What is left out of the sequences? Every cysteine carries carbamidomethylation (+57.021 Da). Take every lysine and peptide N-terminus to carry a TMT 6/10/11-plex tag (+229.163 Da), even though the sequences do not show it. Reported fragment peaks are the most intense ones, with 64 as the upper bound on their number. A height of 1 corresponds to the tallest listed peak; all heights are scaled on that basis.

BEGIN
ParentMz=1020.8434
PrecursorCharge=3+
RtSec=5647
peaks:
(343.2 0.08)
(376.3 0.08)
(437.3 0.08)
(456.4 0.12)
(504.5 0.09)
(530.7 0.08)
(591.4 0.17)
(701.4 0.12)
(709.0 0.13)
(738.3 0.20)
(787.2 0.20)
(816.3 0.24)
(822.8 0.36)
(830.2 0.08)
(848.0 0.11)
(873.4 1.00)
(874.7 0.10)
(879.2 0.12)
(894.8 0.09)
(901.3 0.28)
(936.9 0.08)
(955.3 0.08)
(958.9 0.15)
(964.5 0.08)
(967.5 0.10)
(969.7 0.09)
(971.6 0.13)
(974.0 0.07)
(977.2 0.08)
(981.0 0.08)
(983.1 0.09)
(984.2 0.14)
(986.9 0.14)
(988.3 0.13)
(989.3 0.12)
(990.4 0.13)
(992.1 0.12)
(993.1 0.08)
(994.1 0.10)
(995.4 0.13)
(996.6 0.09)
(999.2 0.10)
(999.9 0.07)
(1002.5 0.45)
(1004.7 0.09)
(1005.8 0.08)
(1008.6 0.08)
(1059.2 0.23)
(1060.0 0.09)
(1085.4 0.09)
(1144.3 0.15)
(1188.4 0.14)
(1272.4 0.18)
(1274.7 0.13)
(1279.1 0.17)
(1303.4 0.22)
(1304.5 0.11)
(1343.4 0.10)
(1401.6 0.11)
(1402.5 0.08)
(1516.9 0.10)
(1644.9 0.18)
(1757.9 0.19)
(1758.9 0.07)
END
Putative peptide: ILGGPAYDQQEDGALDEGEGPQSQK (almost certain, 99%)
Modifications: only the fixed ones
Elemental formula: C125[13C]8H208N32[15N]2O48
Explained intensity: 65%
Bond coverage: 18 of 24
Protein match: Sorting nexin-25 (SNX25, Q9H3E2)
Protein positions: 260-284
Taxon: Homo sapiens
Neutral mass: 3059.508 Da
Order taken from the database: L2-G3, G4-A6, D8-Q9, D12-G13, P21-Q22
Explained peaks:
y1: 376.3
y3: 591.4
y5: 816.3
y6: 873.4
y6 2+: 437.3
y7: 1002.5
y8: 1059.2
y9: 1188.4
y10: 1303.4
y11 2+: 709.0
y14 2+: 830.2
y15 2+: 894.8
y16 2+: 958.9
y22 2+: 1274.7
b1: 343.2
b6: 738.3
b7: 901.3
b9: 1144.3
b10: 1272.4
b11: 1401.6
b13 2+: 787.2
b14 2+: 822.8
b15: 1757.9
b15 2+: 879.2
b16 2+: 936.9
b23 2+: 1279.1
b24 2+: 1343.4
b19-H2O 2+: 1085.4
b11 2+ or y4-H2O: 701.4
y8 13C: 1060.0
y10 13C: 1304.5
b11 13C: 1402.5
b15 13C: 1758.9

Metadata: The sample is from Homo sapiens. Experimental condition: run type: fraction series; material: hiPSC-derived pancreatic endocrine cells and adult pancreatic islets (mixed in TMT pool); extract: basic pH reversed-phase peptide fraction. Cleaved with trypsin. MS instrument: Orbitrap Fusion | fragmentation: CID. Expect fragment mass errors of up to 0.5 m/z.